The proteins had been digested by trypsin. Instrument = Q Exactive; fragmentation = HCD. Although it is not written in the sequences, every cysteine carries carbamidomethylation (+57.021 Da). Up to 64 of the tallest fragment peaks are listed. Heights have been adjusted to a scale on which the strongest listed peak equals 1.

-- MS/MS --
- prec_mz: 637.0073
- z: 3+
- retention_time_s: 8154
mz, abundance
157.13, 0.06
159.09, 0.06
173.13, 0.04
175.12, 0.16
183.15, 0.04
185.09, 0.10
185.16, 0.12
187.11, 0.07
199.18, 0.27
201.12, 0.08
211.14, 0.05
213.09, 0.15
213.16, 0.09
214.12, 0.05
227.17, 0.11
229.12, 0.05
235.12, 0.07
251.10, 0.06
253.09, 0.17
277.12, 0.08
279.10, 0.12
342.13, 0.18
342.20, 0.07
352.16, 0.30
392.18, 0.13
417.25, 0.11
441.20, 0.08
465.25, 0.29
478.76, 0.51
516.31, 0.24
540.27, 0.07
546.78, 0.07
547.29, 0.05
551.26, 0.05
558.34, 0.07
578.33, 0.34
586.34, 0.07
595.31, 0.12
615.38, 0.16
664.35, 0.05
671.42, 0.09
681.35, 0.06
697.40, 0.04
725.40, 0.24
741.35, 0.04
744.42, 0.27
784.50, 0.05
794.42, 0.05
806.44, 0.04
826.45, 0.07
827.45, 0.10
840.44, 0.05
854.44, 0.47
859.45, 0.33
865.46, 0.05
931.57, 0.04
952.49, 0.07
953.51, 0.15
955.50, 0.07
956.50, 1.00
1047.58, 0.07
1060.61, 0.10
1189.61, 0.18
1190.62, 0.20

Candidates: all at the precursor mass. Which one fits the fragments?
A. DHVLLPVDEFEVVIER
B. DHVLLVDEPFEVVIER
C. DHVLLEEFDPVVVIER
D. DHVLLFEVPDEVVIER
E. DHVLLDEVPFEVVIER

Candidate D, DHVLLFEVPDEVVIER. Matched ions (b and y): 9 for A, 9 for B, 8 for C, 15 for D and 9 for E.

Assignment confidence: 0.99
What each peak is: 956.50 is y8, 478.76 is y8^2, 854.44 is b7, 578.33 is b5, 859.45 is y7, 352.16 is b3, 465.25 is b4, 199.18 is LL-28 internal, 744.42 is y6, 725.40 is b6, 516.31 is y4, 342.13 is PDE internal, 253.09 is b2, 615.38 is y5, 175.12 is y1, 953.51 is b8, 213.09 is PD internal, 185.16 is VL-28 internal, 417.25 is y3, 227.17 is LL internal, 185.09 is PD-28 internal, 213.16 is VL internal, 277.12 is FE internal, 441.20 is EVPD internal, 201.12 is EV-28 internal, 342.20 is VIE internal, 826.45 is a7, 540.27 is PDEVV internal, 794.42 is b14-18^2, 229.12 is EV internal, 697.40 is a6